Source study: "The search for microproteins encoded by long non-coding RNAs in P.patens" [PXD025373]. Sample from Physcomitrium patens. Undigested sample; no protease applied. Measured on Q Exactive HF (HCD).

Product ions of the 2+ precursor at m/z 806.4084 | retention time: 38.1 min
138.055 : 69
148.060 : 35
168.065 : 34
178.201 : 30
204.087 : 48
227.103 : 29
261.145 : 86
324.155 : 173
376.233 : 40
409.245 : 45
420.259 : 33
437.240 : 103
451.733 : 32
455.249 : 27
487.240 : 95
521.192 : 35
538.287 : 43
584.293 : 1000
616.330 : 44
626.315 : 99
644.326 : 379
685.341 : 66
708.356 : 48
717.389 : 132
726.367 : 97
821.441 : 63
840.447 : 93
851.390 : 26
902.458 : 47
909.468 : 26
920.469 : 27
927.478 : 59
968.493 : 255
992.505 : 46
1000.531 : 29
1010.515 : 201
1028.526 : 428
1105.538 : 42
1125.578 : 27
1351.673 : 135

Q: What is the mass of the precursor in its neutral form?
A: Using (m/z − 1.00728) × 2, the mass is 1610.802 Da.

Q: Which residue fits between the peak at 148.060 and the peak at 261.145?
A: The separation is 113.085, consistent with leucine or isoleucine (L/I) at residue mass 113.084.

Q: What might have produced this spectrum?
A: KEAESVPVSTPPEIE (confidence 99%)

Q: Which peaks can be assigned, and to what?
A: 148.06 (y1); 261.15 (y2); 487.24 (y4); 584.29 (y5); 685.34 (y6); 968.49 (y9); 644.33 (b6); 840.45 (b8); 927.48 (b9); 1028.53 (b10); 1125.58 (b11); 1351.67 (b13); 626.32 (b6-H2O); 909.47 (b9-H2O); 1010.52 (b10-H2O); 616.33 (a6); 1000.53 (a10); 227.10 (int. PE); 324.16 (int. PPE); 437.24 (int. PPEI)